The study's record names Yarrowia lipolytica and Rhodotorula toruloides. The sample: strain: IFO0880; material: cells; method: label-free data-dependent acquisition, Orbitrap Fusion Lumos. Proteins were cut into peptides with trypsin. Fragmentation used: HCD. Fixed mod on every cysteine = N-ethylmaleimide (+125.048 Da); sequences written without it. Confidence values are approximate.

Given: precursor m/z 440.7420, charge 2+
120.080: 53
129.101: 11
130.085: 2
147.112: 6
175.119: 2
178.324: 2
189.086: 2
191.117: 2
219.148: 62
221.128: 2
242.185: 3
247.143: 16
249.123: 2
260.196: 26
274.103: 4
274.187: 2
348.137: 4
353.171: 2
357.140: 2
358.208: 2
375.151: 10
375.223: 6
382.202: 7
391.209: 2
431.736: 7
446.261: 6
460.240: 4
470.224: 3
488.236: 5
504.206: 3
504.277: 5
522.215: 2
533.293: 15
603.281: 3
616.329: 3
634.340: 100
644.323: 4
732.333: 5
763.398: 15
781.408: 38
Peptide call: VFTSADLK
Chance of being right: 99%
Alternative assignments: none found
Chemical formula: C40H65N9O13
Monoisotopic mass: 879.4702 Da
Precursor mass error: -0.8 ppm
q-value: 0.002
Neutral mass: 879.469 Da
Residues whose order the peaks leave open: none
Peak identities: 120.080 = immonium F, 129.101 = y1-18, 130.085 = y1-17, 147.112 = y1, 189.086 = internal-TS, 219.148 = a2, 221.128 = internal-FT-28, 242.185 = y2-18, 247.143 = b2, 249.123 = internal-FT, 260.196 = y2, 274.103 = internal-SAD, 375.151 = internal-TSAD, 375.223 = y3, 382.202 = y7-18(2+), 391.209 = y7(2+), 431.736 = parent-18(2+), 446.261 = y4, 533.293 = y5, 603.281 = b6-18, 616.329 = y6-18, 634.340 = y6, 763.398 = y7-18, 781.408 = y7